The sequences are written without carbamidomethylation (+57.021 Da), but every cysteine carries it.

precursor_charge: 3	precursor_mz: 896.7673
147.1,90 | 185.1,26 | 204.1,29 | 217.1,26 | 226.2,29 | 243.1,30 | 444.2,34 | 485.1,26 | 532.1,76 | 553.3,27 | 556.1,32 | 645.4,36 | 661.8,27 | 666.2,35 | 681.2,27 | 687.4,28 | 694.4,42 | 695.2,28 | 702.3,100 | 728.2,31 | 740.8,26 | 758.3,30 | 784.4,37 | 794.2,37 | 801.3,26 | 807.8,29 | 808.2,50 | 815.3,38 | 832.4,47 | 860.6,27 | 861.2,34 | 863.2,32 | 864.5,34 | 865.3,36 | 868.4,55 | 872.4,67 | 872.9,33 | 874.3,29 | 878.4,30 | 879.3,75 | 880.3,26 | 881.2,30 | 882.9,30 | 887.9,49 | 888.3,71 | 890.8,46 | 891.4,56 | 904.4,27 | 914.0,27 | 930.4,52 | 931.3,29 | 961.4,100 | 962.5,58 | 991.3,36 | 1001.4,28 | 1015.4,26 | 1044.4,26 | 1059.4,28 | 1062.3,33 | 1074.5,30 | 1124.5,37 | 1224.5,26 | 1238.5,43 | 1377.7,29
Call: QGPSSGTLSAQLEEDEEDLGIGGLTGK, fairly confident, 90%
Chemical formula: C111H182N30O47
Intensity explained: 21%
Protein match: Gamma-tubulin complex component 4 (Tubgcp4, Q9D4F8)
Position in protein: 207-233
Protein's organism: Mus musculus
Residues whose order the peaks leave open: Q1-L8, S9-E16, D18-L19, G22-T25
Peak identities:
| m/z | ion |
|---|---|
| 147.1 | y1 |
| 204.1 | y2 |
| 532.1 | y6 |
| 645.4 | y7 |
| 702.3 | y8 |
| 728.2 | b8 |
| 890.8 | p-H2O^3 |
| 930.4 | y10 |
| 931.3 | y10 M+1 |
| 1059.4 | y11 |

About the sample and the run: organism=Mus musculus. The digesting enzyme was trypsin. How were the spectra acquired? On Orbitrap Fusion Lumos, using HCD. Fragment m/z values are accurate only to about 0.5.